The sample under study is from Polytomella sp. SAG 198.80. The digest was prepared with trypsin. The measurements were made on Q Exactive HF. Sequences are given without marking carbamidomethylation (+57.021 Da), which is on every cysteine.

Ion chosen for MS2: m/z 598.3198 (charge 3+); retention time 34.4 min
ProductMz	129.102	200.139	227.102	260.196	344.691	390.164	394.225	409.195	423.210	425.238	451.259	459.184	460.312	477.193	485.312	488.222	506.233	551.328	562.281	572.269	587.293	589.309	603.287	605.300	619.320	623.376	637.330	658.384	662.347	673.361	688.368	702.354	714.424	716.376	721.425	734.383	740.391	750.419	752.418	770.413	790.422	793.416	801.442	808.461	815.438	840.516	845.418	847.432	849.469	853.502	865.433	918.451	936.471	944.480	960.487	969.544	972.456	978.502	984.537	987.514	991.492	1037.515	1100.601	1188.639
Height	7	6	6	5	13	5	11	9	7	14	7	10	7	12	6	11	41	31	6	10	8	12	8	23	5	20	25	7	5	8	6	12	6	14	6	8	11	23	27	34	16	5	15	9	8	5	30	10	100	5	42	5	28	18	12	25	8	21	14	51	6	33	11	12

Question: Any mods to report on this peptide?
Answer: None to report.

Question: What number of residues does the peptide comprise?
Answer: Residue count: 16.

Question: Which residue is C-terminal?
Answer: It is lysine (K).

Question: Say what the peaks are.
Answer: 260.20 -> y2, 460.31 -> y4, 623.38 -> y5, 752.42 -> y6, 849.47 -> y7, 425.24 -> y7++, 978.50 -> y8, 1188.64 -> y10, 770.41 -> y13++, 847.43 -> y15++, 605.30 -> b6, 702.35 -> b7, 815.44 -> b8, 944.48 -> b9, 129.10 -> y1-H2O, 587.29 -> b6-H2O, 390.16 -> internal PEY, 477.19 -> internal PEYS, 506.23 -> internal PGVHD, 603.29 -> internal PGVHDP

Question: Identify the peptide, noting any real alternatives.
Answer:
1. VPGVHDPLEPEYSILK (99%)

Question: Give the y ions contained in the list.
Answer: y2, y4, y5, y6, y7, y8, y10, y13 and y15.

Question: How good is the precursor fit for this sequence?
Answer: Computed m/z 598.3208, giving -1.7 ppm error.

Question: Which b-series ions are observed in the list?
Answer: b6, b7, b8 and b9.